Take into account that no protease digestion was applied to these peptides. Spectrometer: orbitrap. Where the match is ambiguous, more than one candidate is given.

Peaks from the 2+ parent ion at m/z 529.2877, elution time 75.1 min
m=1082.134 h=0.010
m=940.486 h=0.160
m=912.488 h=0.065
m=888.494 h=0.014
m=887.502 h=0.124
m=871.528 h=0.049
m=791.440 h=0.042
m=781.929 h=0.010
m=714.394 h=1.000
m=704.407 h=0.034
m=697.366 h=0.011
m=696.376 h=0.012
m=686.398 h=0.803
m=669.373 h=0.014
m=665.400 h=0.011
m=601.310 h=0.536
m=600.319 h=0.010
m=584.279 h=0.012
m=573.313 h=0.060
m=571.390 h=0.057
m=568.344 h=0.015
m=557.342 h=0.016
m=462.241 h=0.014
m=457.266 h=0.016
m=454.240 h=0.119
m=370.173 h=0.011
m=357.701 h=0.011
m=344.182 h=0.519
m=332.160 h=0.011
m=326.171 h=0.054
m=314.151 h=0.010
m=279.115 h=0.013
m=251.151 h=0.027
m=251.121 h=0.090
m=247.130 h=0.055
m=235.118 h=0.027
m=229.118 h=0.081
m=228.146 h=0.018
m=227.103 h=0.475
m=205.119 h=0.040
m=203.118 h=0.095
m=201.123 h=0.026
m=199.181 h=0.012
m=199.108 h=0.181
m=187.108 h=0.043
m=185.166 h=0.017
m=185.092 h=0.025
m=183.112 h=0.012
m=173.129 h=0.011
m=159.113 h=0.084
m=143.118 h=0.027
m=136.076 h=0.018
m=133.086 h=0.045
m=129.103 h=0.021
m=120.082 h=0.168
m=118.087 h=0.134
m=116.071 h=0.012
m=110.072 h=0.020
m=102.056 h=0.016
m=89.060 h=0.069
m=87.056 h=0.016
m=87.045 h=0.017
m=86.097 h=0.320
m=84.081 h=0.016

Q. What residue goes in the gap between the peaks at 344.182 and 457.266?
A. Gap 113.084: leucine or isoleucine (L/I), residue mass 113.084.

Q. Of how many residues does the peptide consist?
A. Peptide length = 9 residues.

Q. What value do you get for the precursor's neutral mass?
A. Neutral mass = 2 × (m/z − 1.00728) = 1056.561 Da.

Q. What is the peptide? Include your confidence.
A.
  RAPEFLPEV [99%]

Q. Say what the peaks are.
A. 714.394 (b6), 686.398 (a6), 601.310 (b5), 344.182 (y3), 227.103 (internal-PE), 86.097 (immonium L/I), 199.108 (internal-PE-CO), 120.082 (immonium F), 940.486 (b8), 118.087 (y1), 454.240 (b4), 229.118 (y2-H2O), 573.313 (a5), 247.130 (y2), 326.171 (y3-H2O), 228.146 (b2), 102.056 (immonium E), 457.266 (y4), 584.279 (b5-NH3), 696.376 (b6-H2O), 357.701 (b6++), 697.366 (b6-NH3)

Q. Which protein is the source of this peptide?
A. Bridge-like lipid transfer protein family member 2 (BLTP2, Q14667), residues 1230 to 1238.